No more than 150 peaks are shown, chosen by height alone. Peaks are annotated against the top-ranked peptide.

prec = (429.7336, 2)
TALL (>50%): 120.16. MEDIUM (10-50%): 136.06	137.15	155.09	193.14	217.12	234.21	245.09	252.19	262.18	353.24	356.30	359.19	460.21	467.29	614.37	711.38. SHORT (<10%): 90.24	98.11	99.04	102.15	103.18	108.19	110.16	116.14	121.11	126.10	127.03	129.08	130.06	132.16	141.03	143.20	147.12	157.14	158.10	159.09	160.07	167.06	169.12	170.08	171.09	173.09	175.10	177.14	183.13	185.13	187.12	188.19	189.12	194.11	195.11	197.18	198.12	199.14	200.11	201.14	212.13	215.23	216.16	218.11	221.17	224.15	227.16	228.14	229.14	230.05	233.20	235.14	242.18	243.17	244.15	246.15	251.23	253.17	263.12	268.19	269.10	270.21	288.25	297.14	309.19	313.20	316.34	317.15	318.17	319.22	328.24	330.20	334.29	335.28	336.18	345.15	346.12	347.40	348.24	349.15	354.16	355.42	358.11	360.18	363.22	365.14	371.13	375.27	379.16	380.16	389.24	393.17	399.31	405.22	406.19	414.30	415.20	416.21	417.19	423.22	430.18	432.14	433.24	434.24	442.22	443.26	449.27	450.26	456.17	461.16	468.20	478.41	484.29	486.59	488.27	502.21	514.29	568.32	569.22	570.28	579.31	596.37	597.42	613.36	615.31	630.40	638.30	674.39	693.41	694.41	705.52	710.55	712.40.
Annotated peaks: 155.09 = y1 +K[Label:13C(6)15N(2)]; 252.19 = y2 +P; 353.24 = y3 +T; 467.29 = y4 +N; 614.37 = y5 +F; 711.38 = y6 +P; 356.30 = y6^2; 245.09 = b2 +FP; 449.27 = y4-18; 596.37 = y5-18; 693.41 = y6-18; 488.27 = b4-18; 217.12 = a2; 234.21 = y2-18 or y4^2; 354.16 = y3+i; 468.20 = y4+i; 615.31 = y5+i; 712.40 = y6+i
Top candidate: FPFNTPK[Label:13C(6)15N(2)] (confidence 0.99)
Elemental formula: C36[13C]6H59N7[15N]2O10
Monoisotopic mass: 857.4527 Da
Cleavages seen: 6 of 6
Observed mass: 857.453 Da

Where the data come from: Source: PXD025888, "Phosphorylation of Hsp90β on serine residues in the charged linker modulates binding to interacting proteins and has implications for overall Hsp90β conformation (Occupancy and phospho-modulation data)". Taxonomy: Homo sapiens. The instrument used was Orbitrap Fusion. Fragments were measured at unit resolution, so match them within 0.5 m/z.